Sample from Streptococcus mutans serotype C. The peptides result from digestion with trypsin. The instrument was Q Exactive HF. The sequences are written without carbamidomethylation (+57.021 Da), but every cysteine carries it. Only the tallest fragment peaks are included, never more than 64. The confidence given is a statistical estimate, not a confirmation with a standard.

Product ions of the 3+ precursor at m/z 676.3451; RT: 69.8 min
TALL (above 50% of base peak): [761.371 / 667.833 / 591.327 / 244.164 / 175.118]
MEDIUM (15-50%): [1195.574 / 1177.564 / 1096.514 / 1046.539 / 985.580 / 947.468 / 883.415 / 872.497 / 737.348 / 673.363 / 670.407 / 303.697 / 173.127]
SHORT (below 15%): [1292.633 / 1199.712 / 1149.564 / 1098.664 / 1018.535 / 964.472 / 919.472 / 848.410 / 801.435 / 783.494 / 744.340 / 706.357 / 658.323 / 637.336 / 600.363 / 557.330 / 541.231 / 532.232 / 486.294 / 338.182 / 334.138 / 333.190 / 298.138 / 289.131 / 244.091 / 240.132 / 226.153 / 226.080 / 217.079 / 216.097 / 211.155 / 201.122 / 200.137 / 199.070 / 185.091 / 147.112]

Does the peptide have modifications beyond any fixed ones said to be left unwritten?
No, none to report.

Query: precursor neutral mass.
With 1.00728 as the proton mass, (m/z − 1.00728) × 3 = 2026.013 Da.

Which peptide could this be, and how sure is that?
{"FSDHLHQDTYILAELPK": "99%"}

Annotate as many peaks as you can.
147.112: y1; 226.153: y2-H2O; 244.164: y2; 486.294: y4; 532.232: b9-H2O++; 541.231: b9++; 557.330: y5; 637.336: y11-NH3++; 670.407: y6; 737.348: b6; 783.494: y7; 883.415: b15-H2O++
Probable second peptide in the scan: RVGWFDSVVMR, 2+, precursor 676.35. Ions: 175.118: y1; 591.327: y5; 706.357: y6; 761.371: b6; 947.468: b8; 1046.539: b9; 1096.514: y9